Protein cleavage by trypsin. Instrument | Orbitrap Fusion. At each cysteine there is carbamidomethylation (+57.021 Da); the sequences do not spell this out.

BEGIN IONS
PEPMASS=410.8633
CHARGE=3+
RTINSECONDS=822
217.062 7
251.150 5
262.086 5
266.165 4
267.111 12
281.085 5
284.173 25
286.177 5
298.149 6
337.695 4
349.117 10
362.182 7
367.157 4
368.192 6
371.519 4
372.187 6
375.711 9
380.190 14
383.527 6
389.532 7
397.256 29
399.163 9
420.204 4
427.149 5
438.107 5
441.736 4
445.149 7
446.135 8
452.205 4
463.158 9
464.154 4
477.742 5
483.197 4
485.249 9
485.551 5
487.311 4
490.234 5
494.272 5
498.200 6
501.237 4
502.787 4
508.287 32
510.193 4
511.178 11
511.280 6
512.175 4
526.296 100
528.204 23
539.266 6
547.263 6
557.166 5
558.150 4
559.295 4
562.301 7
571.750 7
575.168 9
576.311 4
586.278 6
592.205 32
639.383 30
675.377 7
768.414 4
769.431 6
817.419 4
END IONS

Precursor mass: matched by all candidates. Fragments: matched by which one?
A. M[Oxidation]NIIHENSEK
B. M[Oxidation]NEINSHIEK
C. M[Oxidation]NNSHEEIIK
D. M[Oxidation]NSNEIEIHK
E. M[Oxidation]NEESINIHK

Chosen: D (M[Oxidation]NSNEIEIHK). Matched b and y ions per candidate: 2 for A, 3 for B, 4 for C, 11 for D and 4 for E.

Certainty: firm
Annotation:
* 526.296 = y_4
* 592.205 = b_5
* 508.287 = y_4-H2O
* 639.383 = y_5
* 397.256 = y_3
* 284.173 = y_2
* 528.204 = b_5-CH4SO
* 380.190 = internal-EIH
* 349.117 = b_3
* 375.711 = y_6-H2O^2
* 485.249 = y_8^2
* 399.163 = b_4-CH4SO
* 575.168 = b_5-NH3
* 463.158 = b_4
* 446.135 = b_4-NH3
* 362.182 = internal-EIH-H2O
* 389.532 = precursor-CH4SO^3
* 445.149 = b_4-H2O
* 251.150 = internal-IH
* 262.086 = b_2
* 441.736 = y_7^2
* 768.414 = y_6